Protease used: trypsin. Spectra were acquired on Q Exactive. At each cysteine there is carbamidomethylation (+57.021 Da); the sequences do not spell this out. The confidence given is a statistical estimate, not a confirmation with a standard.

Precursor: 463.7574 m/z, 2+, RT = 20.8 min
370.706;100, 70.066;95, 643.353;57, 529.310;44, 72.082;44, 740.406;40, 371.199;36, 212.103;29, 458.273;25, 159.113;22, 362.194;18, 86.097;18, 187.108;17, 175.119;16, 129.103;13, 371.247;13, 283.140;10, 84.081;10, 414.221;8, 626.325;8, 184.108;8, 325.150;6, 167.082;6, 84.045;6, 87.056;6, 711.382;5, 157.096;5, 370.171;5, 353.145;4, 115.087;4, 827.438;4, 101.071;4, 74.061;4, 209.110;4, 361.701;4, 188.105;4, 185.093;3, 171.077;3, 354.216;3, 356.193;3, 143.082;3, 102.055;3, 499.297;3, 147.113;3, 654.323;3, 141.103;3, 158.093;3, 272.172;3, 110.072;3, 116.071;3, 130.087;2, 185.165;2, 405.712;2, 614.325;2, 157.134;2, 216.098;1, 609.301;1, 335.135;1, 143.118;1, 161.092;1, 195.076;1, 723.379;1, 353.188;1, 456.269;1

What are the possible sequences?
{"VSPNASPVR": "almost certain"}

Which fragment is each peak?
| m/z | ion |
|---|---|
| 70.066 | Imm-P |
| 72.082 | Imm-V |
| 87.056 | Imm-N |
| 157.096 | internal SP-CO |
| 158.093 | y1-NH3 |
| 159.113 | a2 |
| 167.082 | internal SP-H2O |
| 175.119 | y1 |
| 184.108 | internal PN-CO |
| 185.093 | internal SP |
| 187.108 | b2 |
| 212.103 | internal PN |
| 283.140 | internal PNA |
| 354.216 | y3-NH3 |
| 361.701 | y7-H2O^2+ |
| 362.194 | y7-NH3^2+ |
| 370.171 | internal SPNA |
| 370.706 | y7^2+ |
| 405.712 | y8-NH3^2+ |
| 414.221 | y8^2+ |
| 458.273 | y4 |
| 529.310 | y5 |
| 626.325 | y6-NH3 |
| 643.353 | y6 |
| 723.379 | y7-NH3 |
| 740.406 | y7 |
| 827.438 | y8 |

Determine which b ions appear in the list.
b2.

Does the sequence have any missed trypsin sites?
The peptide contains none.

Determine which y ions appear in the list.
y1, y4, y5, y6, y7 and y8.

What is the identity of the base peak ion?
m/z 370.706 is y7^2+: the last 7 residues (PNASPVR), charge 2+.